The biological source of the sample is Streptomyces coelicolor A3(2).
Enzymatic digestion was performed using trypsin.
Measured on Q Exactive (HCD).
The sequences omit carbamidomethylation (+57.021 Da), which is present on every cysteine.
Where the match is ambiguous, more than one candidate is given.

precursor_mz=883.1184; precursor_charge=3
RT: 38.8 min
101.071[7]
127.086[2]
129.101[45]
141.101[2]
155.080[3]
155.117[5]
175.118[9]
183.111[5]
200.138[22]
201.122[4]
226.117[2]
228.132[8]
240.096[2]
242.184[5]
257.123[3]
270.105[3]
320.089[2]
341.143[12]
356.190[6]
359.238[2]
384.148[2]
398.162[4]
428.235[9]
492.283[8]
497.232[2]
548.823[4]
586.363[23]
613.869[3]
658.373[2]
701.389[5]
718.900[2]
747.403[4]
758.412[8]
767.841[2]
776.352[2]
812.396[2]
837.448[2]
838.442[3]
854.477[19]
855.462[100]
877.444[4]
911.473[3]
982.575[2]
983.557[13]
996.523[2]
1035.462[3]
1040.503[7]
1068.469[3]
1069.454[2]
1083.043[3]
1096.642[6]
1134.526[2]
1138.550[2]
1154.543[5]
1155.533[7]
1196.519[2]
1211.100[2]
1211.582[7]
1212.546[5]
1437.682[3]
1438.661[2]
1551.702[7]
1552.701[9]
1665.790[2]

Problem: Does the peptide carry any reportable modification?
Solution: Yes, the peptide has deamidation on N20.

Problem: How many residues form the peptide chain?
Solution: Residues: 25.

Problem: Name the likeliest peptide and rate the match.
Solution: NLQQGDRVENGPGADIKPGN[Deamidated]NLALR [95%]

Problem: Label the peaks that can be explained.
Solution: Imm-Q at 101.071, internal GP-CO at 127.086, internal GP at 155.080, y1 at 175.118, a2 at 200.138, internal PGA at 226.117, b2 at 228.132, internal IK at 242.184, internal QQ at 257.123, internal PGN[Deamidated] at 270.105, internal PGAD at 341.143, b3 at 356.190, y3 at 359.238, internal PGN[Deamidated]N at 384.148, internal ENGP at 398.162, y8^2 at 428.235, y9^2 at 492.283, internal PGN[Deamidated]NL at 497.232, y10^2 at 548.823, y5 at 586.363, y6 at 701.389, y15^2 at 747.403, y7 at 758.412, b15-NH3^2 at 767.841, b15^2 at 776.352, b7 at 812.396, y8-NH3 at 838.442, y8 at 855.462, p-NH3^3 at 877.444, y9 at 983.557, y19^2 at 996.523, b9 at 1040.503, y10 at 1096.642, b10 at 1154.543, b15 at 1551.702, b15 iso1 at 1552.701

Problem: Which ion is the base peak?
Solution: The signal at m/z 855.462 corresponds to y8, namely the last 8 residues (PGNNLALR), charge 1+.

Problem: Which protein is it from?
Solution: Large ribosomal subunit protein uL2 (rplB, Q9L0D7), residues 110 to 134.

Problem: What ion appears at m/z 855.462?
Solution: Peak at m/z 855.462, assigned y8: the last 8 residues (PGNNLALR), charge 1+.